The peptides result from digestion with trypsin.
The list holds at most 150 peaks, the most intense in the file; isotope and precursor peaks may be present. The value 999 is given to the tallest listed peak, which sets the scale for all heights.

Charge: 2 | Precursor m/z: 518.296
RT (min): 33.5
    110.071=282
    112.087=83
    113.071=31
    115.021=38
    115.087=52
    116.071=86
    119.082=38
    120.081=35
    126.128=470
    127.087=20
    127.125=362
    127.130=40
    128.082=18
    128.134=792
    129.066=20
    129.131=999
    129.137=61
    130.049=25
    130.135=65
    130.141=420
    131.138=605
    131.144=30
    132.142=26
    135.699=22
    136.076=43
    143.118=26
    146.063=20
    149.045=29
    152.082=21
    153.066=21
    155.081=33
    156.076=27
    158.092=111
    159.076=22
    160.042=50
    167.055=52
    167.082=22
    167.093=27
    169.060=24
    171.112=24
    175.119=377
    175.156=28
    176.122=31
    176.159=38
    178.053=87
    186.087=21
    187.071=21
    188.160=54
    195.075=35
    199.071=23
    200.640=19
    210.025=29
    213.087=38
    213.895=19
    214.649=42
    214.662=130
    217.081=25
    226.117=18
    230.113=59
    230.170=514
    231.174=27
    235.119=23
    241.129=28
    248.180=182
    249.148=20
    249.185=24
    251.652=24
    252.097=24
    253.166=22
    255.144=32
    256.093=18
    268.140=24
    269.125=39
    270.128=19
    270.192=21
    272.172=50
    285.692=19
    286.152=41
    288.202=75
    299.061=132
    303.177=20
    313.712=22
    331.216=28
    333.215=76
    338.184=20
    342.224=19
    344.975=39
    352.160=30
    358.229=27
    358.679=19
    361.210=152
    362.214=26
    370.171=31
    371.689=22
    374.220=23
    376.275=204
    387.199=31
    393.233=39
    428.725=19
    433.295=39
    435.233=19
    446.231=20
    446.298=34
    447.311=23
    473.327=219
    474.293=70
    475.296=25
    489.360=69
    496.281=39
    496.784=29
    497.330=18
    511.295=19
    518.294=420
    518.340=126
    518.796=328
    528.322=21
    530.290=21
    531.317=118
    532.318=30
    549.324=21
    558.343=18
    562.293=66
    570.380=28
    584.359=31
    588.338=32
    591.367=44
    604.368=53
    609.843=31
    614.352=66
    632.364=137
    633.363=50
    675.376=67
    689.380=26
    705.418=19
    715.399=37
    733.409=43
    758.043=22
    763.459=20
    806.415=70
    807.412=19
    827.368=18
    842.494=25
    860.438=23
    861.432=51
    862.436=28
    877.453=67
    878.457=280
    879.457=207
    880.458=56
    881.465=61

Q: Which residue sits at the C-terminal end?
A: Arginine, i.e. R.

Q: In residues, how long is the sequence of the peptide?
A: 7 residues long.

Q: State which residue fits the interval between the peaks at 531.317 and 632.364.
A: Peak-to-peak difference 101.047; matches threonine (T), residue mass 101.048.

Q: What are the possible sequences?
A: (tmt)-MLGTTQR
Probability correct: 99%

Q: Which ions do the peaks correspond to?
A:
175.119: y1 +R
303.177: y2 +Q
562.293: y5 +GTT
675.376: y6 +L
361.210: b1 +(tmt)-M
474.293: b2 +L
531.317: b3 +G
632.364: b4 +T
733.409: b5 +T
158.092: y1-NH3
286.152: y2-NH3
387.199: y3-NH3
614.352: b4-H2O
715.399: b5-H2O
333.215: a1
446.298: a2
604.368: a4
705.418: a5
518.294: prec++
112.087: immonium R-NH3
230.170: whole tag
126.128: reporter ion
127.125: reporter ion
127.130: reporter ion
128.134: reporter ion
129.131: reporter ion
129.137: reporter ion
130.135: reporter ion
130.141: reporter ion
131.138: reporter ion
131.144: reporter ion
132.142: reporter ion M+1
176.122: y1 M+1
231.174: whole tag M+1
362.214: b1 M+1
475.296: b2 M+1
518.796: prec++ M+1
532.318: b3 M+1
633.363: b4 M+1